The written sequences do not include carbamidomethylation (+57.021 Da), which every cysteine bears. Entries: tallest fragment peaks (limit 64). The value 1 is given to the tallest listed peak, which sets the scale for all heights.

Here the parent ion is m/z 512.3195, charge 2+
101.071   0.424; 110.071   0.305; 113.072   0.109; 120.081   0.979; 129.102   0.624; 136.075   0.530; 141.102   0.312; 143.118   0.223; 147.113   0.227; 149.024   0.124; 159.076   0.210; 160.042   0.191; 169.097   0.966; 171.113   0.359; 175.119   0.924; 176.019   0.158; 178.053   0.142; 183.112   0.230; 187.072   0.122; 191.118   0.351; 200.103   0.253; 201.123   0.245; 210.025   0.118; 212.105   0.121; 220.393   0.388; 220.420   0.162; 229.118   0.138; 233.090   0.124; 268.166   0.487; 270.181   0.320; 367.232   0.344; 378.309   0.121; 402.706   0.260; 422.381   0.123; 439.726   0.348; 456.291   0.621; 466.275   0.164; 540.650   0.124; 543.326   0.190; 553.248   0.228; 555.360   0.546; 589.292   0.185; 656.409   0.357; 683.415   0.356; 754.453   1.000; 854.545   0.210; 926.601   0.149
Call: LGVAQVAPLR
Estimated confidence: almost certain, 99%
Modifications: none
Formula: C46H82N14O12
Calculated mass: 1022.6237 Da
Cleavages seen: 6 of 9
Stretches of unproven order: L1-G2, A7-L9
Interpreted peaks:
101.071	imm(Q)
143.118	a2
171.113	b2
175.119	y1
268.166	internal VAP
270.181	b3
456.291	y4
555.360	y5
683.415	y6
754.453	y7

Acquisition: Protein digestion was performed with trypsin. Instrument of acquisition: Orbitrap Fusion. Fragment m/z values are singly charged equivalents where a charge could be assigned, and as recorded otherwise.